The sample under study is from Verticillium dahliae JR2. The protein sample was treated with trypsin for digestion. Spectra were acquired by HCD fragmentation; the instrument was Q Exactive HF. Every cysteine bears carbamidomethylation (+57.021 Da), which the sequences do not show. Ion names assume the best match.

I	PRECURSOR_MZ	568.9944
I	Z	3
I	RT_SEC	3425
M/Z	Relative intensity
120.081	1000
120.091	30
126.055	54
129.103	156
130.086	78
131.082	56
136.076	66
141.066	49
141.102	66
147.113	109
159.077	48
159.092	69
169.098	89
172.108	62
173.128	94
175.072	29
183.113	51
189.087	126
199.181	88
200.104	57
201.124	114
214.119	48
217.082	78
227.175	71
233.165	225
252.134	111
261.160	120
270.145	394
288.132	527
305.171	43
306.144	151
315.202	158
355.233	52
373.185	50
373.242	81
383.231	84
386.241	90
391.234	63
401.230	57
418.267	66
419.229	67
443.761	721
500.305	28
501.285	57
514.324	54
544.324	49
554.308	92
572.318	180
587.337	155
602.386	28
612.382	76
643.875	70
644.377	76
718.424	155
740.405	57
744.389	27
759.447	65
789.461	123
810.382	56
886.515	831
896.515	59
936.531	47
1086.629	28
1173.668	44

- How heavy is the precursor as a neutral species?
  A neutral mass of 1703.961 Da follows from (m/z − 1.00728) × 3.

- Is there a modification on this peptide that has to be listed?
  No reportable modification.

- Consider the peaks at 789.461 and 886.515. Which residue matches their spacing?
  The gap amounts to 97.054; the matching residue is proline (P) at residue mass 97.053.

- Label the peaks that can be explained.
  147.113: y1; 315.202: y3; 386.241: y4; 718.424: y7; 789.461: y8; 886.515: y9; 443.761: y9++; 500.305: y10++; 1086.629: y11; 1173.668: y12; 587.337: y12++; 643.875: y13++; 159.077: b2; 306.144: b3; 419.229: b4; 129.103: y1-H2O; 130.086: y1-NH3; 201.124: y2-NH3; 644.377: y6-NH3; 141.066: b2-H2O; 288.132: b3-H2O; 131.082: a2; 391.234: a4; 141.102: PA-CO internal; 169.098: PA internal; 175.072: SS internal; 199.181: LL-CO internal; 227.175: LL internal; 233.165: FL-CO internal; 261.160: FL internal; 373.185: PAGF internal; 501.285: PAGFK internal; 572.318: PAGFKA internal; 120.081: imm(F)

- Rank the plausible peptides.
  GTFLLSSLPAGFKAPAK
Confidence: firm, 99%

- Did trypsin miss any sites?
  Count: 1. Location: after K13.

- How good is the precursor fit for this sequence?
  The mass error is +0.2 ppm, as the calculated m/z is 568.9943.

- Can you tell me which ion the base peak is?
  The annotation at m/z 120.081 is imm(F), which stands for the immonium ion of phenylalanine.